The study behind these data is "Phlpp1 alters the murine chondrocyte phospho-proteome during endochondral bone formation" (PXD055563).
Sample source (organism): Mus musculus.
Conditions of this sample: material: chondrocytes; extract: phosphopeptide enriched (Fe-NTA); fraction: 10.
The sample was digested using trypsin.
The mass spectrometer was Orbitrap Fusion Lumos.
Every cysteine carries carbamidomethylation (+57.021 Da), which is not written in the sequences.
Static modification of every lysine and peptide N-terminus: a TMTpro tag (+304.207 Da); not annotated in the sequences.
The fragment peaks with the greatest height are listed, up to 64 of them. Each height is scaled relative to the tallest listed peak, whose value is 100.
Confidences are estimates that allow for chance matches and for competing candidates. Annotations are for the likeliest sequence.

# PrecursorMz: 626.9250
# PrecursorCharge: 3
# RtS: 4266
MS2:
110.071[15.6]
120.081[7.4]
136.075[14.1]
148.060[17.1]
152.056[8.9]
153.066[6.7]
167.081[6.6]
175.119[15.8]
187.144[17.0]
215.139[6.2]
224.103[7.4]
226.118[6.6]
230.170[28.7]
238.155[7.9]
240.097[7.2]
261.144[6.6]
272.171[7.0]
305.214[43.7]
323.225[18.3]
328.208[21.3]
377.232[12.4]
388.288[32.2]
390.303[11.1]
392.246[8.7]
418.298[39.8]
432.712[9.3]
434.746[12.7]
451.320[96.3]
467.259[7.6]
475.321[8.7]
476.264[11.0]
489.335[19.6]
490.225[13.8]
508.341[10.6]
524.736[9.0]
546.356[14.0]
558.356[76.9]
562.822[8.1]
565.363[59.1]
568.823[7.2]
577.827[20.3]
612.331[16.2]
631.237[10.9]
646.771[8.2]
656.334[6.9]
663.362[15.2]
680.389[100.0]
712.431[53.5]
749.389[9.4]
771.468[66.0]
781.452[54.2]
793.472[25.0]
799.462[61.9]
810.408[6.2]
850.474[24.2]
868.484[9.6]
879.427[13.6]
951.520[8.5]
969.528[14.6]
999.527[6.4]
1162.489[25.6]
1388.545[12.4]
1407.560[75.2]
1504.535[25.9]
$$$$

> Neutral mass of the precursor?
Result 1877.753 Da; calc: (m/z − 1.00728) × 3.

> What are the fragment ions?
148.06  y1
261.14  y2
392.25  b1
612.33  b3
749.39  b4
432.71  b5(2+)
490.23  b6(2+)
631.24  b8(2+)
524.74  b7-H3PO4(2+)
646.77  b9-H3PO4(2+)
1407.56  b10-H3PO4
110.07  Imm-H
136.08  Imm-Y
305.21  cleaved tag

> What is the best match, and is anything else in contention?
1. SGYHDDS[Phospho]DEDLLE, 99%

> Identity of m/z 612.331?
The peak at m/z 612.331 is assigned to b3, which represents the first 3 residues (SGY), charge 1+.

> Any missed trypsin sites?
None were missed.

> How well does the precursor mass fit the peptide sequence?
Theoretical m/z 626.9249; mass error +0.1 ppm.

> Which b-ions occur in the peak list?
b1, b3, b4, b5, b6 and b8.